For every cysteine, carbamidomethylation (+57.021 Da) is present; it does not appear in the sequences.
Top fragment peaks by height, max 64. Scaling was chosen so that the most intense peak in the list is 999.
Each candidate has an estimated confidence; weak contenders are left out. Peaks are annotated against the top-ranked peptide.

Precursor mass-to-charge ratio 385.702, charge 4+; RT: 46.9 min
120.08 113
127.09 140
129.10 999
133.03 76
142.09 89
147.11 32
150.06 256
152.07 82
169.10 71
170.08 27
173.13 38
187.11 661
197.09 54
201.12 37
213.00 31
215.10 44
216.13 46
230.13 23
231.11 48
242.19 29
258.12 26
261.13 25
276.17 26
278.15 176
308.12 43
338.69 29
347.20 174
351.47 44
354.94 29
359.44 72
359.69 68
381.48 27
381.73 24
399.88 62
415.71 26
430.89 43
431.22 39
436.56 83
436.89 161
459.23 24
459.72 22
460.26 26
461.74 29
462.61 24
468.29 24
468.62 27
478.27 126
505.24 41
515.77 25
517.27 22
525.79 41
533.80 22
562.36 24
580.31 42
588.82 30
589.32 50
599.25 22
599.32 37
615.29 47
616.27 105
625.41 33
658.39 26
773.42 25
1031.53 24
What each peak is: immonium F = 120.08, y1 = 150.06, a2 = 187.11, b2-18 = 197.09, b2 = 215.10, y2-17 = 261.13, y2 = 278.15, y6-17^2 = 338.69, y6^2 = 347.20, y10^3 = 399.88, y4-18 = 460.26, y8^2 = 461.74, y4 = 478.27, internal-FKND = 505.24, y9-17^2 = 517.27, y9^2 = 525.79, y10^2 = 599.32
What it could be:
1) DVQFKNDSKSIKM [99%]
Mods: none
Formula: C66H110N18O22S
Monoisotopic mass: 1538.7763 Da
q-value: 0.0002
Organism: Trichoplusia ni

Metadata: Derived from Trichoplusia ni. Enzyme: Asp-N. Spectra were recorded on Orbitrap Exploris 480 using HCD fragmentation.